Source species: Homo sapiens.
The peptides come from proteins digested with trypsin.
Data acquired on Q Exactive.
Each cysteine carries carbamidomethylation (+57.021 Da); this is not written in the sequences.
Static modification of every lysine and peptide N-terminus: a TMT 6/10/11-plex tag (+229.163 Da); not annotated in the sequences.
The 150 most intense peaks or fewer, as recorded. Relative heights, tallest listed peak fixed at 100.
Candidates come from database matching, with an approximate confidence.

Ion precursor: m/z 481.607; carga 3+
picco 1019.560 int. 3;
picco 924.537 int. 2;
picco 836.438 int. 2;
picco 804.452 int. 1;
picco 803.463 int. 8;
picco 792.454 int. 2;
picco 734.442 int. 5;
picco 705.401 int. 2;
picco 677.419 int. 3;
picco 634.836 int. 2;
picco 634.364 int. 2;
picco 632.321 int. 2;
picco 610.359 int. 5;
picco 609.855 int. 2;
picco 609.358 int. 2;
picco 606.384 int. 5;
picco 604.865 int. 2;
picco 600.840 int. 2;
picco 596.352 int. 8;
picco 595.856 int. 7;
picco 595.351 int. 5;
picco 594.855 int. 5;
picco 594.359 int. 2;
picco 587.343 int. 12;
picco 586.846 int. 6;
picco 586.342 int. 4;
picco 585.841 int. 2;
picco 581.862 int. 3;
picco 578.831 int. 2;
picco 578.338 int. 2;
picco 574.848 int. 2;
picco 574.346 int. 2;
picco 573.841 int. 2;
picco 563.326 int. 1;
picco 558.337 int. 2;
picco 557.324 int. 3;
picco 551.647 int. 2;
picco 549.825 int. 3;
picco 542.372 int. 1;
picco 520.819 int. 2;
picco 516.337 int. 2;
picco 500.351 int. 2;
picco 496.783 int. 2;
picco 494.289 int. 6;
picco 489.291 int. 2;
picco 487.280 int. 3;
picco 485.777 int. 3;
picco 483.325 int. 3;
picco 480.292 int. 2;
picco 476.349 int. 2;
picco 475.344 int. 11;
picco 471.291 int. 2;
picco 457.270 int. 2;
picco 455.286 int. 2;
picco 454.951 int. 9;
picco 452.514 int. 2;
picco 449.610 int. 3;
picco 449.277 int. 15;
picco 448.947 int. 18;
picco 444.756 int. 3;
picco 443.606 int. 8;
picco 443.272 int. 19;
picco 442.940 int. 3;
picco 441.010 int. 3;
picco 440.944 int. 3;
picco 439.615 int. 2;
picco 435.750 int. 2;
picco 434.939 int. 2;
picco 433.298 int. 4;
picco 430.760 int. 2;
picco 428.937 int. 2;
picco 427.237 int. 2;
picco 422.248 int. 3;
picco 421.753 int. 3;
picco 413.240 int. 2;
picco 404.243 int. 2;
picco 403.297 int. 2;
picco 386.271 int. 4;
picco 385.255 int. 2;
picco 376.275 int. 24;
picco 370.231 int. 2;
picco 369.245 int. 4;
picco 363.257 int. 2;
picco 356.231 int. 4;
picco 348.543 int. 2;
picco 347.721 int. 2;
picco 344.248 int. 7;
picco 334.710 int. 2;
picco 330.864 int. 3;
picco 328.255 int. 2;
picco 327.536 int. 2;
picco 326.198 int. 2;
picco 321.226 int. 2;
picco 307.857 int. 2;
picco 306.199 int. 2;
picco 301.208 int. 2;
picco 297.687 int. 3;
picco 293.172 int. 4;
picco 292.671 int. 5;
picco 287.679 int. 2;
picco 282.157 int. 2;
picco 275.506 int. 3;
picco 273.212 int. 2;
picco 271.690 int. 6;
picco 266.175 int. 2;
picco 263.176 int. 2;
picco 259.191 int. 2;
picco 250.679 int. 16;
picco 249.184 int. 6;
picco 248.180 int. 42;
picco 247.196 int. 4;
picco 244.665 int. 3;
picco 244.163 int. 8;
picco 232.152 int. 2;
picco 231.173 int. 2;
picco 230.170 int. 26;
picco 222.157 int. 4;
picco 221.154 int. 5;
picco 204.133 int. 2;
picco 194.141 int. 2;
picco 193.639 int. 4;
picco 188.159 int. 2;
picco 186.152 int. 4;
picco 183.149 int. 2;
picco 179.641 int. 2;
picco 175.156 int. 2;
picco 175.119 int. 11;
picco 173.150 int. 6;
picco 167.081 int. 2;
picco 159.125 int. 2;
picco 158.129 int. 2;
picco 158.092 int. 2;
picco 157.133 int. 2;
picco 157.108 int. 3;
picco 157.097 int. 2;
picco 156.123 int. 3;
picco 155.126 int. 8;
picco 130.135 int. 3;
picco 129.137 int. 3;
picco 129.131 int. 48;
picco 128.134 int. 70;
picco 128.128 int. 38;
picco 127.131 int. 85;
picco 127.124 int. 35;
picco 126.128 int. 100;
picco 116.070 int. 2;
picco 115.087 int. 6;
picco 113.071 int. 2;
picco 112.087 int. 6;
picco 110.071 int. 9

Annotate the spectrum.
376.275 [y1]; 475.344 [y2]; 606.384 [y3]; 677.419 [y4]; 734.442 [y5]; 386.271 [b1]; 193.639 [b1(2+)]; 542.372 [b2]; 271.690 [b2(2+)]; 803.463 [y6-H3PO4]; 263.176 [b2-NH3(2+)]; 306.199 [b3-H3PO4(2+)]; 334.710 [b4-H3PO4(2+)]; 370.231 [b5-H3PO4(2+)]; 435.750 [b6-H3PO4(2+)]; 448.947 [parent-H3PO4(3+)]; 112.087 [immonium R-NH3]; 230.170 [tag ion]; 126.128 [reporter]; 127.124 [reporter]; 127.131 [reporter]; 128.128 [reporter]; 128.134 [reporter]; 129.131 [reporter]; 129.137 [reporter]; 130.135 [reporter]; 194.141 [b1(2+) isotope]; 231.173 [tag ion isotope]; 476.349 [y2 isotope]

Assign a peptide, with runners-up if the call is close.
RRS[+79.9663]GAMVK
Estimated confidence: secure
Close rivals: nothing close

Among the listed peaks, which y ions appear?
y1, y2, y3, y4 and y5.